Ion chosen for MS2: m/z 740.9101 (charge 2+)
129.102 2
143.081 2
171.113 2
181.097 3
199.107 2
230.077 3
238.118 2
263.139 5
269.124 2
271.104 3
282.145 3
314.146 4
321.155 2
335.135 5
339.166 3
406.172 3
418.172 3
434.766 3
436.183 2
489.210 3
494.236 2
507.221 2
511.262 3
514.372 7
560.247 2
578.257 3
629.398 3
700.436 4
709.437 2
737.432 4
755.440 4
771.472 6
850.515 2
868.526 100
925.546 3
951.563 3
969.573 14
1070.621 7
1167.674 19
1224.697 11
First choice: AANGPTTPAADRILL
Est. probability: 99%
Modified residues: none | Molecular formula: C64H109N19O21 | Theoretical neutral mass: 1479.8045 Da | Share of listed intensity explained: 77% | Backbone bonds with an ion: 10 of 14 | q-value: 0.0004 | From protein: Glutamate dehydrogenase (gdh-1, Q23621) | Residues: 384-398 | Species: Caenorhabditis elegans | Neutral mass: 1479.806 Da | Termini: one end was not made by the enzyme | Stretches of unproven order: R12-L15
Matched peaks: 143.081 is b2+, 171.113 is internal PT-CO, 181.097 is internal PT-H2O, 199.107 is internal PT, 269.124 is internal NGP, 314.146 is b4+, 434.766 is y8++, 494.236 is b6-H2O+, 511.262 is internal PAADR, 514.372 is y4+, 629.398 is y5+, 700.436 is y6+, 771.472 is y7+, 850.515 is y8-H2O+, 868.526 is y8+, 951.563 is y9-H2O+, 969.573 is y9+, 1070.621 is y10+, 1167.674 is y11+, 1224.697 is y12+

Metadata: The sample originates from Caenorhabditis elegans. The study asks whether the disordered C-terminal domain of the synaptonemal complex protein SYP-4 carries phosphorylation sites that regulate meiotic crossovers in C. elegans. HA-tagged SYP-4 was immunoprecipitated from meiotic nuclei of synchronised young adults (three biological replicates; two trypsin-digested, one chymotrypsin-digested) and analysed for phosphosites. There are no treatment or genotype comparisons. Cleavage enzyme: chymotrypsin.